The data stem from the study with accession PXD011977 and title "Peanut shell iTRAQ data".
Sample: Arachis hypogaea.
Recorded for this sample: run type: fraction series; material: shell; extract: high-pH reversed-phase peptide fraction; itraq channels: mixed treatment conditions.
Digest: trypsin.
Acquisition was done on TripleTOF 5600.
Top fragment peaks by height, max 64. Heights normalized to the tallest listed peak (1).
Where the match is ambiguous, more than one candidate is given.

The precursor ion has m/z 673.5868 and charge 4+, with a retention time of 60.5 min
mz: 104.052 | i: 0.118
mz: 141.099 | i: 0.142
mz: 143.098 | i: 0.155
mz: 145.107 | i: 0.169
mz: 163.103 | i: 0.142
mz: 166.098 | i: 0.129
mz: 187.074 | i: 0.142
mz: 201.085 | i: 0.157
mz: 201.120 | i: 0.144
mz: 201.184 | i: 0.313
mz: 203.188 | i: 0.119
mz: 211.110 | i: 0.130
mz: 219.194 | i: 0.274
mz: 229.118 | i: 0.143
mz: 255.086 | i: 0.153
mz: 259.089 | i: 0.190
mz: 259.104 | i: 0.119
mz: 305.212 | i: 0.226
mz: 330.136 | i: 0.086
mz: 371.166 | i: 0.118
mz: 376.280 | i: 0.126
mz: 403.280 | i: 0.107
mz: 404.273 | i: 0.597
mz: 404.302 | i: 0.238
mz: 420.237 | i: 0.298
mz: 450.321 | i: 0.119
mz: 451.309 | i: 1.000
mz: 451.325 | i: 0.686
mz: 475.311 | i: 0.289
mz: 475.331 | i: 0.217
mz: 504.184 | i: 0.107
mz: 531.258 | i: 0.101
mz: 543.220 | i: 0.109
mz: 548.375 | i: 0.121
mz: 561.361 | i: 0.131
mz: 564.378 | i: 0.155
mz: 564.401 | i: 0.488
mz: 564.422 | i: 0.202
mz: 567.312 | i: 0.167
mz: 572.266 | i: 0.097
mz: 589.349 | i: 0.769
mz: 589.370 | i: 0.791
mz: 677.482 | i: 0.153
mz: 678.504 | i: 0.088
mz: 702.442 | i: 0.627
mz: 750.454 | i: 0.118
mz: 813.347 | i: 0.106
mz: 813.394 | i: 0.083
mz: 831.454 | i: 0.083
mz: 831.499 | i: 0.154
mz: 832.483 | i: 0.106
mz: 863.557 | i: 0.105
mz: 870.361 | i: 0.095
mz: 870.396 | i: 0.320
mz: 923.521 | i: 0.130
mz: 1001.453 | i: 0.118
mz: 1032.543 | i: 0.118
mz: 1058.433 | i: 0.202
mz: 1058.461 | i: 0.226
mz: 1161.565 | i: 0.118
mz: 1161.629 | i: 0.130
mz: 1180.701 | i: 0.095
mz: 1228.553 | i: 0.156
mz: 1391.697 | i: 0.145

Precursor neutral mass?
Multiplying (m/z − 1.00728) by 4 gives a neutral mass of 2690.318 Da.

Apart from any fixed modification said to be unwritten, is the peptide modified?
Yes: an iTRAQ 8-plex tag on the N-terminus and an iTRAQ 8-plex tag on K19.

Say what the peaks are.
451.325	y_1 +K[+304.2054]
564.401	y_2 +L
750.454	y_4 +GE
863.557	y_5 +L
420.237	b_1 +[+304.2054]-D
567.312	b_2 +F
813.394	b_4 +MD
870.396	b_5 +G
1001.453	b_6 +M
1058.461	b_7 +G
1228.553	b_9 +LG
104.052	imm(M)
305.212	tag ion

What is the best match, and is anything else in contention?
[+304.2054]-DFMDGMGLGMIVEQLGELK[+304.2054] (99%)
Probably mixed in: [+304.2054]-VANIESGGEFTVSSAEEIIK[+304.2054], 4+, precursor 672.85. Ions: b_3 589.370, y_3 677.482, b_4 702.442, b_5 831.499